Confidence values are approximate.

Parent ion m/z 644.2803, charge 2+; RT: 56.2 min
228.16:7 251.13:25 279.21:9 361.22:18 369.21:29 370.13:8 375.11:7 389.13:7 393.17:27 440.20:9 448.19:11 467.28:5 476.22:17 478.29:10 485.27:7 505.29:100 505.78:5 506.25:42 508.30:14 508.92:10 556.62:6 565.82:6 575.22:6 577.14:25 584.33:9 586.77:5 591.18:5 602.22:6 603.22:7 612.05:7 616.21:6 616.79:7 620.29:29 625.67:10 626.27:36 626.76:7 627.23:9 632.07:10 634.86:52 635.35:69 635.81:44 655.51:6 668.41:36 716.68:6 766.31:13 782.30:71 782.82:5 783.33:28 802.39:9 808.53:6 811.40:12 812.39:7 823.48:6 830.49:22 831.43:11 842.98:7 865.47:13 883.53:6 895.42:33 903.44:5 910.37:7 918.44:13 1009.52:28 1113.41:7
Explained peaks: 251.13 [a2]; 279.21 [b2]; 361.22 [y3]; 375.11 [b3-H2O]; 393.17 [b3]; 448.19 [y4]; 478.29 [a4]; 505.29 [y5]; 586.77 [y10 2+]; 602.22 [b5-H2O]; 603.22 [b5-NH3]; 620.29 [b5]; 635.35 [prec-H2O 2+]; 668.41 [y6]; 766.31 [b6-NH3]; 782.30 [y7]; 823.48 [b7-NH3]; 895.42 [y8]; 910.37 [b8-NH3]; 1009.52 [y9]; 1113.41 [b10]
First choice: DYNLNYGSGER (prob. 99%)
Mods: none
Calculated monoisotopic mass: 1286.5527 Da
Precursor error: -5.2 ppm
Explained intensity: 48%
Bonds covered: 9 of 10
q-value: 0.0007
Measured neutral mass: 1286.546 Da

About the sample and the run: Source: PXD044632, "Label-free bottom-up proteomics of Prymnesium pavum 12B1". The sample comes from Prymnesium parvum. Experimental condition: strain: 12B1; material: lyophilized cell pellet; extract: tryptic peptides (urea/SDS lysate). Protein digestion was performed with trypsin. Fragmentation by CID; spectra measured on Orbitrap Fusion. Expect fragment mass errors of up to 0.5 m/z.